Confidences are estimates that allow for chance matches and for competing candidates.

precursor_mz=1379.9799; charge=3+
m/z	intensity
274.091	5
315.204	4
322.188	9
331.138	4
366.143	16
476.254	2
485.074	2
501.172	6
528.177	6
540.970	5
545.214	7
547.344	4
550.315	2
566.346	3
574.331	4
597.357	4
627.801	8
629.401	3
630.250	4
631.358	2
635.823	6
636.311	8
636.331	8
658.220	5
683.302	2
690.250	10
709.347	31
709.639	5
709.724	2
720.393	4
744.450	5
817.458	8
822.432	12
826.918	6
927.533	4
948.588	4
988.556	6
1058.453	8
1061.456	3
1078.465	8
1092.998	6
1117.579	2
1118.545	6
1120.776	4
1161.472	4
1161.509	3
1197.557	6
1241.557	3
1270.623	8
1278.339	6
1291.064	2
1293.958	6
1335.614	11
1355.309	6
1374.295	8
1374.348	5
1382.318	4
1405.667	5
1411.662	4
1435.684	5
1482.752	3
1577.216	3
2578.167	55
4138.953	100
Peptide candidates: {"FVDVLGLEDESLSGVPSPC[+57.0215]C[+57.0215]AMMLLFPLTQQHEDFR": "low"}
Neutral mass: 4136.918 Da
Peak assignments:
y2 322.188
b5 574.331
y10^2+ 635.823
y11^2+ 709.347
y13^2+ 822.432
y19^2+ 1197.557
y10 1270.623
precursor-NH3^3+ 1374.295
y21 2578.167

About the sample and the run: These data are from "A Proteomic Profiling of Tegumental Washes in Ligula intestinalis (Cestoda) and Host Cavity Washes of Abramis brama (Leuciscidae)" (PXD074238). Experimental condition: extract: PBS wash with protease inhibitors. The digest was prepared with trypsin. The spectra were recorded on timsTOF Pro.